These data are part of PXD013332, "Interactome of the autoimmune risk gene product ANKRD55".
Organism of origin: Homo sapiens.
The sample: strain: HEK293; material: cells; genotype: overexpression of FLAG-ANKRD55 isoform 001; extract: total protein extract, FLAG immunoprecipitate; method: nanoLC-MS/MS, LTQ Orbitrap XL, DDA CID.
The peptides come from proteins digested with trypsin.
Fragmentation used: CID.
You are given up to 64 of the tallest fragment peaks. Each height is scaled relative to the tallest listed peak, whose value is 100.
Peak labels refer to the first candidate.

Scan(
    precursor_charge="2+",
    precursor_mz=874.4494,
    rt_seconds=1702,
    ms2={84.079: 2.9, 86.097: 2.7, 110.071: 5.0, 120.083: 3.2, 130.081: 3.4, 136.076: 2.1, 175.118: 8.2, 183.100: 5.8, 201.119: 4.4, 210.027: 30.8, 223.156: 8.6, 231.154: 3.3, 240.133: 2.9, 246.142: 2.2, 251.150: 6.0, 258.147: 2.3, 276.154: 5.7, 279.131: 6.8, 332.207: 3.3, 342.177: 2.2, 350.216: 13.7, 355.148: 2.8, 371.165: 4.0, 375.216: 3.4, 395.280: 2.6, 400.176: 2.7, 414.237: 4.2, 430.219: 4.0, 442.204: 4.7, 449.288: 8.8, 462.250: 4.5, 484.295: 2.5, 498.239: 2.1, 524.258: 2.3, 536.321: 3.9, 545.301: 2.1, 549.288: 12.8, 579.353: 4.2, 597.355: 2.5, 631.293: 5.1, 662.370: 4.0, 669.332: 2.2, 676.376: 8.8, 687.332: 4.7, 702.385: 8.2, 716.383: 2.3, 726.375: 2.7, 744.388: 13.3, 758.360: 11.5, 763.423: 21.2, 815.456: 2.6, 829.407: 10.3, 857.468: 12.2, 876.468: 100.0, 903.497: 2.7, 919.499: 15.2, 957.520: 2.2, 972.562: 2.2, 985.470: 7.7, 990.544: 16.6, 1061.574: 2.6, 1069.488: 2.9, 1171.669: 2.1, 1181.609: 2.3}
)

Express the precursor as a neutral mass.
Taking the proton mass 1.00728 off the m/z and then multiplying by 2 gives 1746.884 Da.

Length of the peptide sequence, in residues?
It contains 17 residues.

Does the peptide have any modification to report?
Yes, record trioxidation on C6.

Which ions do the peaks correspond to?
{"276.154": "y2", "462.250": "y4", "549.288": "y5", "662.370": "y6", "763.423": "y7", "919.499": "y9", "990.544": "y10", "1061.574": "y11", "251.150": "b2", "350.216": "b3", "449.288": "b4", "536.321": "b5", "758.360": "b7", "985.470": "b10", "687.332": "b14++", "258.147": "y2-H2O", "332.207": "b3-H2O", "1181.609": "b12-H2O", "223.156": "a2", "86.097": "imm. L/I", "110.071": "imm. H"}

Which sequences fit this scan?
HIVVSC(+47.98)AAGVTISSVEK
Assignment confidence: fairly confident, 90%